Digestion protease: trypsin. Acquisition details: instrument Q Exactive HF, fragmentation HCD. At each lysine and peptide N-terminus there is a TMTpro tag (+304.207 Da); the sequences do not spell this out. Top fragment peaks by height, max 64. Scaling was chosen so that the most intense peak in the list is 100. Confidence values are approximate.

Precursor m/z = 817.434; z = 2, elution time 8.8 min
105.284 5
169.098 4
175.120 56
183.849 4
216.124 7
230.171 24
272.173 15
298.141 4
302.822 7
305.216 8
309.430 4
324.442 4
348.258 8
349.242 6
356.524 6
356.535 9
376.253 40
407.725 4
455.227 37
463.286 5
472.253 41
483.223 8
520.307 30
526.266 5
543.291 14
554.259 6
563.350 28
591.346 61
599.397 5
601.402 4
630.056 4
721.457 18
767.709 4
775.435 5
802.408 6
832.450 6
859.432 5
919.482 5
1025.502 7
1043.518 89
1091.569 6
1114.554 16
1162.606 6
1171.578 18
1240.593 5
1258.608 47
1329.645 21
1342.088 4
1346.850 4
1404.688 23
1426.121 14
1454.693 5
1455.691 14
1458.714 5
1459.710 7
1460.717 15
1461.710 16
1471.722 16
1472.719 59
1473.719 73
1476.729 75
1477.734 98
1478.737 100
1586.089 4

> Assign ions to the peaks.
175.120 -> y1, 472.253 -> y4, 543.291 -> y5, 802.408 -> y8, 859.432 -> y9, 1043.518 -> y11, 1114.554 -> y12, 1171.578 -> y13, 1258.608 -> y14, 376.253 -> b1, 463.286 -> b2, 520.307 -> b3, 591.346 -> b4, 775.435 -> b6, 832.450 -> b7, 919.482 -> b8, 1091.569 -> b10, 1162.606 -> b11, 455.227 -> y4-NH3, 526.266 -> y5-NH3, 1025.502 -> y11-H2O, 1240.593 -> y14-H2O, 348.258 -> a1, 563.350 -> a4, 169.098 -> internal AP, 298.141 -> internal PAE, 305.216 -> whole tag

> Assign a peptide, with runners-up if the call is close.
ASGAPSGSATAPAER (99%)

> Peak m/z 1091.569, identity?
The signal at m/z 1091.569 corresponds to b10, namely the first 10 residues (ASGAPSGSAT), charge 1+.